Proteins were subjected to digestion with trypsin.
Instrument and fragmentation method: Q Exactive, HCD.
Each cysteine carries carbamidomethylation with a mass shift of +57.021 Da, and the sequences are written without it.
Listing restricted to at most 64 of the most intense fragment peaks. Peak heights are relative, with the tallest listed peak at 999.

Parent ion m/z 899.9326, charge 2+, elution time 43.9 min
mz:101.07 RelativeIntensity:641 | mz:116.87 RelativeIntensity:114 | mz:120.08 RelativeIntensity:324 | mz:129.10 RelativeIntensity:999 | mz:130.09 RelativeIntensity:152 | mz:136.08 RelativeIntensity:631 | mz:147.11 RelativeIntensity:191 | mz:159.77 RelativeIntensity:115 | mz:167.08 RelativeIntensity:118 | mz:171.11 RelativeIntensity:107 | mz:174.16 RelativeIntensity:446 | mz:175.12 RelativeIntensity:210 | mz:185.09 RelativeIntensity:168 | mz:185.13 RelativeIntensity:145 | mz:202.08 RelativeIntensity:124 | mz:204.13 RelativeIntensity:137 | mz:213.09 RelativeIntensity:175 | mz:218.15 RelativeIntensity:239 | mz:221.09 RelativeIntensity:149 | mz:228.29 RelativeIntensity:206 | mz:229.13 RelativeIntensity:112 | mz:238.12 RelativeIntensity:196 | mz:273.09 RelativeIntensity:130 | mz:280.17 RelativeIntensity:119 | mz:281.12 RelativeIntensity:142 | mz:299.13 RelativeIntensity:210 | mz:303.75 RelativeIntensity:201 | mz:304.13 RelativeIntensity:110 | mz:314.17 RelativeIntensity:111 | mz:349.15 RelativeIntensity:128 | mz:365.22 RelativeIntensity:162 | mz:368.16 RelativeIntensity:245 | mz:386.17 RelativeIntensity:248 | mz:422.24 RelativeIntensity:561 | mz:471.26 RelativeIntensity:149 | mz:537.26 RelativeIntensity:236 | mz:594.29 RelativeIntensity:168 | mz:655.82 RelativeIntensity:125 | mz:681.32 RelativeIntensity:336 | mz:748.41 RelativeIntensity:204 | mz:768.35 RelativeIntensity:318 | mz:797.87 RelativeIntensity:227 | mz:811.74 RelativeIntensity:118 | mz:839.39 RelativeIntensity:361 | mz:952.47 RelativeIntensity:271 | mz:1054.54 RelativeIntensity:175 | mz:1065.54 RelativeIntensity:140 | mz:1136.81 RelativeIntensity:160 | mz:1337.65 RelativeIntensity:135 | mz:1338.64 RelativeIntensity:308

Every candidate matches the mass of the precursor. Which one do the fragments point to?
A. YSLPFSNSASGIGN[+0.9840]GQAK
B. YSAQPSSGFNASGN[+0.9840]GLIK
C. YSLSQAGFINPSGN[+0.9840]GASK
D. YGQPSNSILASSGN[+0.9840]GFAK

D, which is YGQPSNSILASSGN[+0.9840]GFAK.

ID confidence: high
Ions assigned:
* 147.11 = y1
* 218.15 = y2
* 365.22 = y3
* 422.24 = y4
* 537.26 = y5
* 594.29 = y6
* 681.32 = y7
* 768.35 = y8
* 839.39 = y9
* 952.47 = y10
* 1065.54 = y11
* 221.09 = b2
* 349.15 = b3
* 129.10 = y1-H2O
* 130.09 = y1-NH3
* 281.12 = int. PSN-H2O
* 299.13 = int. PSN
* 386.17 = int. PSNS
* 101.07 = immonium Q
* 120.08 = immonium F
* 136.08 = immonium Y